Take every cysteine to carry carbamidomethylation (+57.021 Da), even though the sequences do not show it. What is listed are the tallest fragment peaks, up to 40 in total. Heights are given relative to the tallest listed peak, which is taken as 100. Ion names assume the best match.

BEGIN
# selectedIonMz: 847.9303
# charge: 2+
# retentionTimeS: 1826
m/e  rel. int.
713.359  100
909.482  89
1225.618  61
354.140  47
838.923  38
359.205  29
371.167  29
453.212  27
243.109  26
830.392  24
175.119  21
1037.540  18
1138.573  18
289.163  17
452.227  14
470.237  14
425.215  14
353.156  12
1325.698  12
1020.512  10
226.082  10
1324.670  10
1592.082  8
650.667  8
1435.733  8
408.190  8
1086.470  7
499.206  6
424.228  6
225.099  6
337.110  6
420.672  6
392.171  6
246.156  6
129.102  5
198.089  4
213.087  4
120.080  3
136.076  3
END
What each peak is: 713.359 -> y6, 909.482 -> y8, 1225.618 -> y11, 354.140 -> b3-NH3, 838.923 -> precursor-H2O^2, 359.205 -> y3, 371.167 -> b3, 453.212 -> b4-NH3, 243.109 -> b2, 175.119 -> y1, 1037.540 -> y9, 452.227 -> b4-H2O, 470.237 -> b4, 353.156 -> b3-H2O, 1020.512 -> y9-NH3, 226.082 -> b2-NH3, 1435.733 -> y13-NH3, 225.099 -> b2-H2O
Proposed sequence: QNQVSTQPVPQEPSR (prob. 99%)
Modifications: none | Theoretical neutral mass: 1693.8384 Da | Precursor error: +4.5 ppm | Share of listed intensity explained: 76% | Bonds covered: 8 of 14 | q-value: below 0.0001 | Precursor neutral mass: 1693.846 Da

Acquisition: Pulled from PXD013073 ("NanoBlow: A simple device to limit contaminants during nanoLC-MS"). Derived from Mus musculus. Conditions of this sample: material: brain tryptic digest; dose: 100 ng peptide injected. The protease used was trypsin. Instrument and fragmentation method: Q Exactive, HCD.